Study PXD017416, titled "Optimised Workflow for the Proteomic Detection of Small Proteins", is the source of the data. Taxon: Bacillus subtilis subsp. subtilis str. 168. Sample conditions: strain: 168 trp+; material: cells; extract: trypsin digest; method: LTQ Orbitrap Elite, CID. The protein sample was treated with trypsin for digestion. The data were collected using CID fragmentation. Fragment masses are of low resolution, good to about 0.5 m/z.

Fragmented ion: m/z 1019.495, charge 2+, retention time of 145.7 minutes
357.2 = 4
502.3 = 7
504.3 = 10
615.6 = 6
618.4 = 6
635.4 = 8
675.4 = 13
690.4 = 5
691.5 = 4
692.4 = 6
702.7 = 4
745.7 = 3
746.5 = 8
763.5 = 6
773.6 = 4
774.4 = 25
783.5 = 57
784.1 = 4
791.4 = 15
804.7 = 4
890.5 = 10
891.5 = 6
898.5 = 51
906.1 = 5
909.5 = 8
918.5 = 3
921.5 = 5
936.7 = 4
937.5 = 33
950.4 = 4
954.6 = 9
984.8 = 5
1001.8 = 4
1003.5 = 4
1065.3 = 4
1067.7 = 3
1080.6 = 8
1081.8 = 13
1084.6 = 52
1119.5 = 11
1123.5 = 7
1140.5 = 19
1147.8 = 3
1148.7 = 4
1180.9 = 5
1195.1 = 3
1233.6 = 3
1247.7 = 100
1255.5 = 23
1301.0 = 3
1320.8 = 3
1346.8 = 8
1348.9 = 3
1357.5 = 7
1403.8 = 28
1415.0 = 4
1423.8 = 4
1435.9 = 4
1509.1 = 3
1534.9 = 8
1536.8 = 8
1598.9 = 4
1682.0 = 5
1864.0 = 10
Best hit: (cam)-GLEFMGVYWDPALNNVR
Certainty: 60%
Measured neutral mass: 2036.975 Da
Peak annotations:
357.2 = 4 <b3>
502.3 = 7 <y4>
504.3 = 10 <b4>
615.6 = 6 <none>
618.4 = 6 <b5-17>
635.4 = 8 <b5>
675.4 = 13 <b6-17>
690.4 = 5 <none>
691.5 = 4 <none>
692.4 = 6 <b6>
702.7 = 4 <none>
745.7 = 3 <none>
746.5 = 8 <none>
763.5 = 6 <a7>
773.6 = 4 <none>
774.4 = 25 <b7-17>
783.5 = 57 <y7>
784.1 = 4 <none>
791.4 = 15 <b7>
804.7 = 4 <none>
890.5 = 10 <none>
891.5 = 6 <none>
898.5 = 51 <y8>
906.1 = 5 <y15(2+)>
909.5 = 8 <none>
918.5 = 3 <none>
921.5 = 5 <none>
936.7 = 4 <none>
937.5 = 33 <b8-17>
950.4 = 4 <none>
954.6 = 9 <b8>
984.8 = 5 <none>
1001.8 = 4 <none>
1003.5 = 4 <none>
1065.3 = 4 <none>
1067.7 = 3 <none>
1080.6 = 8 <none>
1081.8 = 13 <none>
1084.6 = 52 <y9>
1119.5 = 11 <none>
1123.5 = 7 <b9-17>
1140.5 = 19 <b9>
1147.8 = 3 <none>
1148.7 = 4 <none>
1180.9 = 5 <none>
1195.1 = 3 <none>
1233.6 = 3 <none>
1247.7 = 100 <y10>
1255.5 = 23 <b10>
1301.0 = 3 <none>
1320.8 = 3 <none>
1346.8 = 8 <y11>
1348.9 = 3 <none>
1357.5 = 7 <none>
1403.8 = 28 <y12>
1415.0 = 4 <none>
1423.8 = 4 <b12>
1435.9 = 4 <none>
1509.1 = 3 <none>
1534.9 = 8 <y13>
1536.8 = 8 <b13>
1598.9 = 4 <none>
1682.0 = 5 <y14>
1864.0 = 10 <b16>